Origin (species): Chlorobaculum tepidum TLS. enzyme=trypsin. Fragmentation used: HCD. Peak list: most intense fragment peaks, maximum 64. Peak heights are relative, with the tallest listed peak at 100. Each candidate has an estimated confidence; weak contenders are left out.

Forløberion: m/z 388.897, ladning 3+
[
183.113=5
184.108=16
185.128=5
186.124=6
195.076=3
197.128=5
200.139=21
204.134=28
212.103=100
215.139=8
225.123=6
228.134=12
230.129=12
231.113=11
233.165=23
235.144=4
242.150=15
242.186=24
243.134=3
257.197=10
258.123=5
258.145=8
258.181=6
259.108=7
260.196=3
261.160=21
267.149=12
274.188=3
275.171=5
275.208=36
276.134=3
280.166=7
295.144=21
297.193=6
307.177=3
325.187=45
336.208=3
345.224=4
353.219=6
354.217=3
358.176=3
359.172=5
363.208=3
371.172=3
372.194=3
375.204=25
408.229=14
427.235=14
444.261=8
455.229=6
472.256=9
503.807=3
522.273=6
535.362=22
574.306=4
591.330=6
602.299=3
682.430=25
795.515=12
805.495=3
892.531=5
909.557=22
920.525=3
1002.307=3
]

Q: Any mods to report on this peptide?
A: No, none to report.

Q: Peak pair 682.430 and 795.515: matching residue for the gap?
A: The observed gap, 113.085, agrees with the residue mass of leucine or isoleucine (L/I), 113.084.

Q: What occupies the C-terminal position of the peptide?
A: K, lysine.

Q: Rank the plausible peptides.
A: SAPNLFFLKK - confident

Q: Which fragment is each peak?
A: 228.134: a3; 257.197: y2-H2O; 258.181: y2-NH3; 275.208: y2; 336.208: y8+++; 503.807: y8++; 535.362: y4; 682.430: y5; 795.515: y6; 892.531: y7-NH3; 909.557: y7